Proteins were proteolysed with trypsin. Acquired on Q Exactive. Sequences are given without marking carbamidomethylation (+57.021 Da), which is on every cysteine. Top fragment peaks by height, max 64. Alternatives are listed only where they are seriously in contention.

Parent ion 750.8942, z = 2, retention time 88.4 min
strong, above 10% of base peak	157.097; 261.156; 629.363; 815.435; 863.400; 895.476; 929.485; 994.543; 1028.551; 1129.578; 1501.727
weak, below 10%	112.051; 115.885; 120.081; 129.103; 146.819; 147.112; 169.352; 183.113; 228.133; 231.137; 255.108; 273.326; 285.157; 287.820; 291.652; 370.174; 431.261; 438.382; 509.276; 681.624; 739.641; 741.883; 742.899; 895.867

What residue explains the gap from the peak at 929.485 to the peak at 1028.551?
A residue mass of 99.068, that of valine (V), matches the observed gap of 99.066.

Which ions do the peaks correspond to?
147.112	y1 +K
261.156	y3 +GG
431.261	y5 +GL
629.363	y7 +PT
815.435	y8 +W
929.485	y9 +N
1028.551	y10 +V
157.097	b2 +VG
228.133	b3 +A
285.157	b4 +G
129.103	a2
741.883	parent-H2O²⁺

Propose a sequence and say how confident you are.
VGAGSTVNWPTGLGGK (99%)